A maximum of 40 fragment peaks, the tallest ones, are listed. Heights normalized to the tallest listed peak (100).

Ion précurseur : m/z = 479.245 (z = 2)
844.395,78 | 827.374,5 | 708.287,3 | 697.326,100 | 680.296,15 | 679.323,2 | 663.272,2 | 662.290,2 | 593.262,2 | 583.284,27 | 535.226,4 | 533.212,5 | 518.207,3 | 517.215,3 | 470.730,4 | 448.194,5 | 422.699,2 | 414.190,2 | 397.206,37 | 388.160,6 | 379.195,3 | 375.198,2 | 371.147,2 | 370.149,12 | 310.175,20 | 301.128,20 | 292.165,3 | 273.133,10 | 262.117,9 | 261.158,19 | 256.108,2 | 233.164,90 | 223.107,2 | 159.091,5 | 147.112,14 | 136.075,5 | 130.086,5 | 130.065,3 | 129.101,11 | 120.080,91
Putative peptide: LFNWSYK (firm)
Calculated mass: 956.4756 Da
Share of listed intensity explained: 95%
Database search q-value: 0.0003
Protein match: C-type lectin domain-containing protein (clec-266, H2KZ07)
Taxon: Caenorhabditis elegans
Neutral mass: 956.475 Da
Peak identities: {"immonium F": 120.08, "y1-H2O": 129.10, "y1-NH3": 130.09, "immonium Y": 136.08, "y1": 147.11, "immonium W": 159.09, "a2": 233.16, "b2": 261.16, "internal-FN": 262.12, "internal-NW-CO": 273.13, "y2-H2O": 292.17, "internal-NW": 301.13, "y2": 310.18, "internal-NWS-H2O": 370.15, "b3": 375.20, "y3-H2O": 379.20, "internal-NWS": 388.16, "y3": 397.21, "y6-NH3(2+)": 414.19, "y6(2+)": 422.70, "internal-FNW": 448.19, "p-NH3(2+)": 470.73, "internal-FNWS": 535.23, "y4": 583.28, "y5-H2O": 679.32, "y5-NH3": 680.30, "y5": 697.33, "y6-NH3": 827.37, "y6": 844.40}

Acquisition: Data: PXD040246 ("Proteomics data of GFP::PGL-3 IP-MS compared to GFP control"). The sample was obtained from Caenorhabditis elegans. Recorded for this sample: material: embryos; treatment: heat stress (26 °C); extract: GFP-Trap immunoprecipitation. Digestion protease: trypsin. The mass spectrometer used was Orbitrap Exploris 480, with HCD as the fragmentation method.